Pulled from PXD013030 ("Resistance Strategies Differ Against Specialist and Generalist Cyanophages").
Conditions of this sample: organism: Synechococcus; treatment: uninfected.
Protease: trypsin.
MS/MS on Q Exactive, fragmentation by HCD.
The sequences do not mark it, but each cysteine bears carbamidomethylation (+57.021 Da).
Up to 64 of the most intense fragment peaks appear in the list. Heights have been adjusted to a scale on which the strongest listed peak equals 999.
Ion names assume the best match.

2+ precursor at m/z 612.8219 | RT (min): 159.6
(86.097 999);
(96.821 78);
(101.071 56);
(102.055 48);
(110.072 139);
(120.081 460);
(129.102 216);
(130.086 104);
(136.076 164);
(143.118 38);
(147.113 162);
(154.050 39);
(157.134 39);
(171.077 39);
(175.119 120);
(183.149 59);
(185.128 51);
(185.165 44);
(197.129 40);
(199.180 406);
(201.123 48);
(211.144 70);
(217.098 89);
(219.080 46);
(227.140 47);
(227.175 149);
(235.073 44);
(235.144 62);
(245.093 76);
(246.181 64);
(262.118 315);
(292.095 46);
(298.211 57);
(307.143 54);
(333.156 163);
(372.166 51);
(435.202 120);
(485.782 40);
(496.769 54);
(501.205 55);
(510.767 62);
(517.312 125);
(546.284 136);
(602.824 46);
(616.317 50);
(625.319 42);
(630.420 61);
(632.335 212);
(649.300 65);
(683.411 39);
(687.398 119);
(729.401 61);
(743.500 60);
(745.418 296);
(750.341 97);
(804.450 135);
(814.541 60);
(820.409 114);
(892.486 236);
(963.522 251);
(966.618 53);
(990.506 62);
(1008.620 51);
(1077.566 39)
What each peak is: y1 (175.12), y4 (517.31), y5 (632.34), y6 (745.42), y7 (892.49), y8 (963.52), y9 (1077.57), b2 (262.12), b3 (333.16), b2-NH3 (245.09), imm(L/I) (86.10), imm(Q) (101.07), imm(F) (120.08)
Hits:
1. FNAFIDQITR (secure)
Modifications: none | Theoretical neutral mass: 1223.6299 Da | Precursor error: -0.5 ppm | Intensity explained: 45% | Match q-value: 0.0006 | Peptide ends: one end was not made by the enzyme | Residues the ladder does not order: Q7-T9